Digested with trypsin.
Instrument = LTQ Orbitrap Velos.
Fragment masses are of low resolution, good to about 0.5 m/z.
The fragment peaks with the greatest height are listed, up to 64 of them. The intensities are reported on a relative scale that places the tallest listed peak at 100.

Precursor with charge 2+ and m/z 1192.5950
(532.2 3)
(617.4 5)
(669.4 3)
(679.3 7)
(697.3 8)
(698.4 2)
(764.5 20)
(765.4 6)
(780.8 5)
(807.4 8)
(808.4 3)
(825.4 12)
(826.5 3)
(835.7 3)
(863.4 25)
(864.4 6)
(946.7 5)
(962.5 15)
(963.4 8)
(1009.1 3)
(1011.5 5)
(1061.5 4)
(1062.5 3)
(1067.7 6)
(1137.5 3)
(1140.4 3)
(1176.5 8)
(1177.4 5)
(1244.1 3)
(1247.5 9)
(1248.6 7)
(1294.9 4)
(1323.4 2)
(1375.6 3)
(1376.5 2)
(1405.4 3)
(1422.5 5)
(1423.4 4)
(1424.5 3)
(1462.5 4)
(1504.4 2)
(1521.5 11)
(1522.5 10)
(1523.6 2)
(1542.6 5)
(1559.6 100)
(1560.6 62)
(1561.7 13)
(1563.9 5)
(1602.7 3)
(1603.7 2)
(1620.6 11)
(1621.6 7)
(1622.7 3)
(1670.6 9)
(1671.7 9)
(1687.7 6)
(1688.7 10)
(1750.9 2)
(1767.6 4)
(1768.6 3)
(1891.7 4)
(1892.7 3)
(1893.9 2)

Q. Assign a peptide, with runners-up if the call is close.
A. SYIEGFQPSQADVVVFNELNK
Estimated probability: 0.99

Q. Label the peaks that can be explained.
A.
617.4,y5
764.5,y6
863.4,y7
962.5,y8
1061.5,y9
1176.5,y10
1247.5,y11
1375.6,y12
1462.5,y13
1559.6,y14
1687.7,y15
1891.7,y17
1067.7,y19++
697.3,b6
825.4,b7
1137.5,b10
1323.4,b12
1422.5,b13
1521.5,b14
1620.6,b15
1767.6,b16
1670.6,y15-NH3
532.2,b5-H2O
807.4,b7-H2O
1405.4,b13-NH3
1602.7,b15-H2O
1750.9,b16-NH3
669.4,a6
698.4,b6 M+1
765.4,y6 M+1
826.5,b7 M+1
864.4,y7 M+1
963.4,y8 M+1
1062.5,y9 M+1
1177.4,y10 M+1
1248.6,y11 M+1
1376.5,y12 M+1
1423.4,b13 M+1
1522.5,b14 M+1
1560.6,y14 M+1
1621.6,b15 M+1
1671.7,y15-NH3 M+1
1768.6,b16 M+1
1892.7,y17 M+1

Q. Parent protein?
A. Elongation factor 1-beta (BEMITA_LOCUS3988, A0A9P0A312), residues 23 to 43.

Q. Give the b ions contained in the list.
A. b6, b7, b10, b12, b13, b14, b15 and b16.

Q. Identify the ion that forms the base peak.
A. Peak at m/z 1559.6, assigned y14: the last 14 residues (PSQADVVVFNELNK), charge 1+.

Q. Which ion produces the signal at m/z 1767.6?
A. The ion at m/z 1767.6 is b16, corresponding to the first 16 residues (SYIEGFQPSQADVVVF), charge 1+.